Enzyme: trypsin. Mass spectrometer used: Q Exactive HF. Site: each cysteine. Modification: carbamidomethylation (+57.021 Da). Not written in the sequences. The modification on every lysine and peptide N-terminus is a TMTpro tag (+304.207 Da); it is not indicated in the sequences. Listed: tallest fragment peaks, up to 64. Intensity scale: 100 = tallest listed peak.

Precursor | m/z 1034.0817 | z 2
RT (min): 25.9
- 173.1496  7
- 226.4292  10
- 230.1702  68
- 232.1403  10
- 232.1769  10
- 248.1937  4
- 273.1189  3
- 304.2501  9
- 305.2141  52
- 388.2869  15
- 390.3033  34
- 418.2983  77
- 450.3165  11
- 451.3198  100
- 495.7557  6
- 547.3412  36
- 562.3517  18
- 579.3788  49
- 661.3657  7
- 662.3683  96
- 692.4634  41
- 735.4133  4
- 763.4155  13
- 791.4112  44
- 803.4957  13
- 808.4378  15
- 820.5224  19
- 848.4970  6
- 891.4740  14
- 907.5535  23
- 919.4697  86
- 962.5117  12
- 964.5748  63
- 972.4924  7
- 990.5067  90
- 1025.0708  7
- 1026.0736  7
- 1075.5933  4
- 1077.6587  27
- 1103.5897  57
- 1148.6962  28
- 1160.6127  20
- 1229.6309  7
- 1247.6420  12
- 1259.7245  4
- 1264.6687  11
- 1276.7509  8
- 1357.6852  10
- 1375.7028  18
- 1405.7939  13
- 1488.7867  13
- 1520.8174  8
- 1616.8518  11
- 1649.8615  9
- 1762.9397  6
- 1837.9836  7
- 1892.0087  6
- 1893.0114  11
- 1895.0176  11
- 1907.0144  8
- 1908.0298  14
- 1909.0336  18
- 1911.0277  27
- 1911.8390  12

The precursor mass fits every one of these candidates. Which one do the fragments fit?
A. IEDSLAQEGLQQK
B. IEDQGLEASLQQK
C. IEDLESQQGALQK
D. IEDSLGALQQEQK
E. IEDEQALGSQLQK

E
Matched b and y ions: 12 for A, 14 for B, 14 for C, 10 for D and 24 for E.

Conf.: 0.99
Assignments:
ion	m/z
y1	451.3198
y2	579.3788
y3	692.4634
y4	820.5224
y5	907.5535
y6	964.5748
y7	1077.6587
y8	1148.6962
y9	1276.7509
y10	1405.7939
y11	1520.8174
y12	1649.8615
b1	418.2983
b2	547.3412
b3	662.3683
b4	791.4112
b5	919.4697
b6	990.5067
b7	1103.5897
b8	1160.6127
b9	1247.6420
b10	1375.7028
b11	1488.7867
b12	1616.8518
y2-17	562.3517
y4-17	803.4957
y9-17	1259.7245
b6-18	972.4924
b9-18	1229.6309
b10-18	1357.6852
a1	390.3033
a4	763.4155
a5	891.4740
a6	962.5117
a7	1075.5933
p-18(2+)	1025.0708
int(GSQ)	273.1189
intact tag	305.2141